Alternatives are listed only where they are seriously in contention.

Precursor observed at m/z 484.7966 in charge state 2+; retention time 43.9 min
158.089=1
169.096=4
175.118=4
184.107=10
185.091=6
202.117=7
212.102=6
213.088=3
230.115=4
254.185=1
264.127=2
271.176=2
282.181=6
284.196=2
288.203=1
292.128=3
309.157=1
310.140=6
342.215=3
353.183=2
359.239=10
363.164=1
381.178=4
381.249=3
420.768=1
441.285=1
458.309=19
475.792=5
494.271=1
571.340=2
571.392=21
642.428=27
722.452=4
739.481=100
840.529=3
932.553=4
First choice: QTPALVALR - 0.99
PTMs: none
Formula: C43H77N13O12
Calculated mass: 967.5815 Da
Precursor mass error: -2.9 ppm
Explained intensity: 89%
Source protein: 3-alpha-hydroxysteroid dehydrogenase (Akr1c9, P23457)
Protein positions: 250-258
Taxon: Rattus norvegicus
Measured neutral mass: 967.579 Da
Order taken from the database: none
Ions assigned: y1 175.118; y2 288.203; y3 359.239; y4 458.309; y5 571.392; y6 642.428; y7 739.481; y8 840.529; y8++ 420.768; b2 230.115; y2-NH3 271.176; y3-NH3 342.215; y4-NH3 441.285; y7-NH3 722.452; b2-H2O 212.102; b2-NH3 213.088; b3-H2O 309.157; b3-NH3 310.140; b4-NH3 381.178; a2 202.117; precursor-H2O++ 475.792; internal PA 169.096; internal PAL 282.181; internal ALV 284.196; internal PALV 381.249

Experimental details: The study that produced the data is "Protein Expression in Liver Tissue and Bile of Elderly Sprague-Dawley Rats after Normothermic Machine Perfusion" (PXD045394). The specimen is from Rattus norvegicus. Experimental condition: strain: Sprague-Dawley; material: liver tissue. Digestion of the proteins employed trypsin. For these measurements the instrument was impact II.